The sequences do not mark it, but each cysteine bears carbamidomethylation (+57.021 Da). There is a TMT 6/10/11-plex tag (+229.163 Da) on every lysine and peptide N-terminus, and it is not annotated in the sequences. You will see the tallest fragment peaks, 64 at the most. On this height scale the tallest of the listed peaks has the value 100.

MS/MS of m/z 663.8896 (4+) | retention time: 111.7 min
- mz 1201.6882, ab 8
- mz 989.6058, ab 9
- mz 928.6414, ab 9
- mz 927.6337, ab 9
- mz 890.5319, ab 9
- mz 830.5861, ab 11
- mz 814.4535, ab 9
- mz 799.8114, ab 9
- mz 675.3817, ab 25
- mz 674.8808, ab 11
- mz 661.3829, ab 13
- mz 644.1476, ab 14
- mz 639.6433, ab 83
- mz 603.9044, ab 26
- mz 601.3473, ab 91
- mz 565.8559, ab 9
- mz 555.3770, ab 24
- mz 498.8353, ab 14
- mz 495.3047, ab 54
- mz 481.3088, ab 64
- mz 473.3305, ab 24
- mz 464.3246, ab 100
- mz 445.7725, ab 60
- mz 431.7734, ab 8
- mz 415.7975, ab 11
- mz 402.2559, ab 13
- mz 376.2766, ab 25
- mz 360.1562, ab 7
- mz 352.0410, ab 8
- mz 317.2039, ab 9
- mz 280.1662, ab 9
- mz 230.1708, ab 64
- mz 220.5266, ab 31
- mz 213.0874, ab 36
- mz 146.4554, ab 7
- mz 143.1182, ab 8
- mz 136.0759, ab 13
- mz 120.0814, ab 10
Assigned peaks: 120.08 [Imm-F], 213.09 [int. PD], 230.17 [tag ion], 317.20 [b1], 360.16 [int. PDF], 376.28 [y1], 402.26 [b3^2+], 415.80 [y3^2+], 445.77 [b4^2+], 464.32 [y4^2+], 495.30 [b5^2+], 498.84 [y5-H3PO4^2+], 555.38 [y6-H3PO4^2+], 601.35 [b7^2+], 603.90 [y7-H3PO4^2+], 674.88 [b8^2+], 814.45 [b11-H3PO4^2+], 830.59 [y3], 890.53 [b4], 927.63 [y4], 928.64 [y4 13C], 989.61 [b5], 1201.69 [b7]
Possible peptides:
1) SKESVPDFPLS[+79.9663]PPKK: 99%
Monoisotopic mass: 2651.5111 Da | Bond coverage: 9 of 14 | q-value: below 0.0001 | Measured neutral mass: 2651.529 Da | Order taken from the database: K2-E3, P6-D7, P9-S11, P13-K14

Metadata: The analysed material came from Mus musculus. Phosphoproteomics of mouse models of neurodegeneration (CK-p25, 5XFAD, Tau P301S) in hippocampus and cortex, compared with wild-type or control mice. TMT-multiplexed peptides were enriched for phosphotyrosine, MAPK/CDK substrate motifs or global phosphopeptides. The sample: method: TMT labelled, phosphopeptide enrichment, LC-MS/MS. Proteins were subjected to digestion with trypsin. Fragmented by HCD.